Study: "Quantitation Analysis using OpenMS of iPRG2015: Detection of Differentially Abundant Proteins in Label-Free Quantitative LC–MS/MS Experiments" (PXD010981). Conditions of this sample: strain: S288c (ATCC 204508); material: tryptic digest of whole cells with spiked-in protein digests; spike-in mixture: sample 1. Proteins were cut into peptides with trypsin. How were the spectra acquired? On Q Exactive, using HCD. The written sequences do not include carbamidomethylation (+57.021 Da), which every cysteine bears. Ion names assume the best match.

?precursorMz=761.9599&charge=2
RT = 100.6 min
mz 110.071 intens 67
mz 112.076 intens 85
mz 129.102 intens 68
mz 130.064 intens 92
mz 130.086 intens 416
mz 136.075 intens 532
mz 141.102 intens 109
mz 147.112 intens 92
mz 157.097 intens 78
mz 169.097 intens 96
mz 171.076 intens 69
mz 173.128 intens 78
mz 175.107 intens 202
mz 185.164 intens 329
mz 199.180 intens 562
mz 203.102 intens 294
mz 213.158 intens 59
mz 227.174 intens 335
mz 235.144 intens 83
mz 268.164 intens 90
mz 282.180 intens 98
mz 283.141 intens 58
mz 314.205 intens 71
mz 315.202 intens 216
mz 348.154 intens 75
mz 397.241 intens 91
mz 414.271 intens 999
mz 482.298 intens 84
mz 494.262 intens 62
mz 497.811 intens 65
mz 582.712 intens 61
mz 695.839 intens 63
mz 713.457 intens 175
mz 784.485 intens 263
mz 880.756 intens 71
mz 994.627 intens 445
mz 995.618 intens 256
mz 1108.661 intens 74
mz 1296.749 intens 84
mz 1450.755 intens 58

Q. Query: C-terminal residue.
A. K, lysine.

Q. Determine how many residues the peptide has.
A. 15 residues.

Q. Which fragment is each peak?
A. 147.112 y1 +K, 414.271 y4 +PAV, 713.457 y7 +SLV, 784.485 y8 +A, 994.627 y10 +PL, 497.811 y10++, 1108.661 y11 +N, 1296.749 y13 +ST, 227.174 b2 +LI, 314.205 b3 +S, 129.102 y1-H2O, 130.086 y1-NH3, 397.241 b4-H2O, 199.180 a2, 141.102 int(PA-CO), 169.097 int(PA), 185.164 int(LV-CO), 213.158 int(LV), 268.164 int(VPA), 282.180 int(PLA), 482.298 int(PLASL)

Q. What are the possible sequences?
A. LISTNPLASLVPAVK (confidence 99%)